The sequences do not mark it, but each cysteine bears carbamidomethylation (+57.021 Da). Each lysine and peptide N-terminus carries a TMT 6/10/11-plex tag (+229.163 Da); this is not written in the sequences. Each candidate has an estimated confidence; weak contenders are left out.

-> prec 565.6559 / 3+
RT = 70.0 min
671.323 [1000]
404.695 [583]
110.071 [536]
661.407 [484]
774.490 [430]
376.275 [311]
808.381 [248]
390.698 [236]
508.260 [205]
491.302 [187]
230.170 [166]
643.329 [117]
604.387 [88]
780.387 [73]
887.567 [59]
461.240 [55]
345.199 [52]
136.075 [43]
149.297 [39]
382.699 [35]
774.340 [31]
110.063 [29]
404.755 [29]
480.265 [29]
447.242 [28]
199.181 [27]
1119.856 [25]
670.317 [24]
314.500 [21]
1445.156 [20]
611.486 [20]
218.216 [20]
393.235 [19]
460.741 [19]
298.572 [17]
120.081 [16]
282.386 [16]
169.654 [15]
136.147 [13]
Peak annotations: 376.275 (y1 +K), 491.302 (y2 +D), 604.387 (y3 +I), 661.407 (y4 +G), 774.490 (y5 +L), 345.199 (b1 +D), 508.260 (b2 +Y), 671.323 (b3 +Y), 808.381 (b4 +H), 404.695 (b4++), 461.240 (b5++ +I), 480.265 (a2), 643.329 (a3), 780.387 (a4), 110.071 (imm(H)), 136.075 (imm(Y)), 230.170 (tag ion)
Sequences that fit:
- DYYHILGIDK, probability 0.99
Molecular formula: C74[13C]8H125N15[15N]2O21
Backbone bonds with an ion: 9 of 9
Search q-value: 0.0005
Species: Mus musculus

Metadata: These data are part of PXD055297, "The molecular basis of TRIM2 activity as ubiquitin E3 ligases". The study covers Homo sapiens and Mus musculus. Sample details: method: TMT isobaric labelling, high pH reversed-phase fractionation, nanoLC-MS/MS DDA; fraction: fraction 3. Digest: trypsin. The technique used to fragment the peptides was HCD.